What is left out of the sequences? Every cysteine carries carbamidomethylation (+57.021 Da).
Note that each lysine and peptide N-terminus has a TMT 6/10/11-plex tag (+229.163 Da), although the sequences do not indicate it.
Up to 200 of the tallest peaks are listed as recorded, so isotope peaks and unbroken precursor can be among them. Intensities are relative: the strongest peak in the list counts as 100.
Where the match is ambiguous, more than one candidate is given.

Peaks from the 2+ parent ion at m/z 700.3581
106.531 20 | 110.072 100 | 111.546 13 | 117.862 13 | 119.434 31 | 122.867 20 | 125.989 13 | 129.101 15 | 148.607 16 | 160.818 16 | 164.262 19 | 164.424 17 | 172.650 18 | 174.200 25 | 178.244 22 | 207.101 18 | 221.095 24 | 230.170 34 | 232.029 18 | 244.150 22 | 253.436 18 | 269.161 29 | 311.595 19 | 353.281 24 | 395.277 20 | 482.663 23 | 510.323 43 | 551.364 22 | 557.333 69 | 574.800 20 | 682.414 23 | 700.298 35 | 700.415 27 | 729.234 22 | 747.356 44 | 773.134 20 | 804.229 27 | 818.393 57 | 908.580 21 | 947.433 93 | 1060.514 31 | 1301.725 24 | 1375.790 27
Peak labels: immonium H 110.072 | b6 947.433 | b5 818.393 | b4 747.356 | intact tag 230.170 | b7 1060.514 | y2 269.161
Assignment: EQMEAEIAHL [98%]
Mods: only the fixed ones
Calculated mass: 1398.7016 Da
Mass error: +0.0 ppm
Explained intensity: 32%
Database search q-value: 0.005
Organism: Homo sapiens
Observed mass: 1398.702 Da

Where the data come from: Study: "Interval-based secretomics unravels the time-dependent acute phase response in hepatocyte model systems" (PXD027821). Species sampled: Homo sapiens. Experimental condition: material: secretome (cell culture supernatant). enzyme=trypsin. Data acquired on Q Exactive.